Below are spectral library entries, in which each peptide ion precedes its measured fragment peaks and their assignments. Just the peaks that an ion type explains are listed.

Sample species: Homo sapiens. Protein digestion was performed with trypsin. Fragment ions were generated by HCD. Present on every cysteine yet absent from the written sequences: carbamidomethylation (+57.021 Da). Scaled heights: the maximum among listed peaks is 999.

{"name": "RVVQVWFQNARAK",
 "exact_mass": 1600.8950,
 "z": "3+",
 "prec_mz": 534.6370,
 "peakList": {"120.081": [459, "b2-NH3++"], "129.103": [261, "y1-H2O+"], "130.086": [209, "y1-NH3+"], "147.113": [275, "y1+"], "159.092": [726, "Imm-W"], "242.155": [60, "b4++"], "355.246": [62, "b3+"], "384.729": [155, "b6++"], "417.733": [136, "y7++"], "445.289": [100, "y4+"], "483.306": [382, "b4+"], "542.303": [42, "y5-NH3+"], "554.380": [347, "a5+"], "559.333": [372, "y5+"], "582.373": [999, "b5+"], "670.360": [158, "y6-NH3+"], "687.390": [566, "y6+"], "740.457": [170, "a6+"], "768.453": [440, "b6+"], "817.429": [128, "y7-NH3+"], "834.459": [802, "y7+"], "915.524": [49, "b7+"], "916.523": [50, "b7+ isotope"], "1020.545": [195, "y8+"]}}
Reliability: very likely, 90%

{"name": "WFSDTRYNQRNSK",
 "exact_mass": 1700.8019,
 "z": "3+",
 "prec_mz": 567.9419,
 "peakList": {"120.081": [64, "Imm-F"], "129.103": [67, "y1-H2O+"], "136.076": [23, "Imm-Y"], "147.113": [63, "y1+"], "159.092": [441, "Imm-W"], "306.160": [264, "a2+"], "334.155": [50, "b2+"], "562.267": [392, "prec-NH3+++"], "574.798": [25, "y9-H2O++"], "575.289": [126, "y9-NH3++"], "583.805": [753, "y9++"], "632.811": [25, "y10-NH3++"], "641.321": [123, "y10++"], "675.829": [47, "y11-H2O++"], "676.326": [144, "y11-NH3++"], "684.835": [882, "y11++"], "746.392": [23, "y6+"], "749.368": [80, "y12-H2O++"], "749.859": [188, "y12-NH3++"], "758.368": [999, "y12++"], "769.838": [23, "b12-NH3++"], "909.449": [27, "y7+"]}}
Reliability: near certain, 99%

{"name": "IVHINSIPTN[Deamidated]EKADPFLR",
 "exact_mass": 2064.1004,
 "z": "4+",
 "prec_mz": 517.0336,
 "peakList": {"102.055": [44, "Imm-E"], "110.072": [151, "Imm-H"], "120.081": [137, "Imm-F"], "171.113": [107, "internal PT-CO"], "175.119": [140, "y1+"], "185.165": [56, "a2+"], "199.108": [67, "internal PT"], "217.082": [46, "internal TN[Deamidated]"], "251.149": [66, "internal HI"], "296.123": [44, "internal PTN[Deamidated]-H2O"], "314.135": [101, "internal PTN[Deamidated]"], "332.696": [57, "b6++"], "350.219": [234, "b3+"], "423.742": [51, "y7++"], "430.223": [164, "y11+++"], "443.178": [70, "internal PTN[Deamidated]E"], "463.304": [85, "b4+"], "488.267": [55, "y8++"], "532.325": [999, "y4+"], "545.782": [116, "y9++"], "571.271": [46, "internal PTN[Deamidated]EK"], "577.346": [103, "b5+"], "596.305": [181, "y10++"], "635.825": [53, "y11-H2O++"], "644.831": [618, "y11++"], "646.367": [301, "b6-H2O+"], "664.378": [521, "b6+"], "718.388": [240, "y6+"], "846.484": [124, "y7+"], "975.528": [66, "y8+"], "1090.551": [81, "y9+"]}}
Reliability: near certain, 99%